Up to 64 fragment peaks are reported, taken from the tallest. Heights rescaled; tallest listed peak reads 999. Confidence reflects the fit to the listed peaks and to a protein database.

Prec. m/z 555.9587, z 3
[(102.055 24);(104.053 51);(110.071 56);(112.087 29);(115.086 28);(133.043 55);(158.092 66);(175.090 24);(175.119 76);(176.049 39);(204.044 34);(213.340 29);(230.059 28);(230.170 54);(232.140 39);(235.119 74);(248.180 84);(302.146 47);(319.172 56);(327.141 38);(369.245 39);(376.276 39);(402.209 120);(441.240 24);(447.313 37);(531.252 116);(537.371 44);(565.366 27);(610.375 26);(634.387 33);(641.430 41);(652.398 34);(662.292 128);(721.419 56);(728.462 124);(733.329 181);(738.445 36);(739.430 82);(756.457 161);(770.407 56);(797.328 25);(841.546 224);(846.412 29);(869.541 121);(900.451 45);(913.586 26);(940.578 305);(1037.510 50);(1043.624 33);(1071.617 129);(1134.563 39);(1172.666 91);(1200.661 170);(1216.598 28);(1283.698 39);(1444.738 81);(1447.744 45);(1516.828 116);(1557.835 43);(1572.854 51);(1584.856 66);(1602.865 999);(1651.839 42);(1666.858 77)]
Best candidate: [+229.1629]-RPVSSIAMEM[+15.9949]SGR
Assignment confidence: 0.90
Also possible: [+229.1629]-RPVSSIAM[+15.9949]EMSGR [0.10]
PTMs: a TMT 6/10/11-plex tag on the N-terminus and oxidation on M10
Calculated mass: 1664.8541 Da
Explained intensity: 51%
Source protein: Mucin-21 (MUC21, Q5SSG8)
Protein's organism: Homo sapiens
Measured neutral mass: 1664.854 Da
Fragment assignments (top candidate): {"102.055": "Imm-E", "104.053": "Imm-M", "112.087": "Imm-R-NH3", "158.092": "y1-NH3", "175.119": "y1", "230.170": "intact tag", "232.140": "y2", "302.146": "y3-NH3", "319.172": "y3", "402.209": "y4-CH4SO", "531.252": "y5-CH4SO", "565.366": "b3-NH3", "652.398": "b4-NH3", "662.292": "y6-CH4SO", "728.462": "a5", "733.329": "y7-CH4SO", "738.445": "b5-H2O", "739.430": "b5-NH3", "756.457": "b5", "797.328": "y7", "841.546": "a6", "846.412": "y8-CH4SO", "869.541": "b6", "940.578": "b7", "1043.624": "a8", "1071.617": "b8", "1172.666": "a9", "1200.661": "b9", "1216.598": "y12-CH4SO", "1283.698": "b10-CH4SO"}

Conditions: The sample was prepared from Homo sapiens. Sample details: material: esophageal biopsy; multiplexed: Barrett's esophagus, paired adjacent normal and non-Barrett's control biopsies. For digestion, trypsin was used. What were the spectra measured on? Q Exactive HF-X. Fragment peaks have been charge-reduced to 1+ wherever their charge could be determined.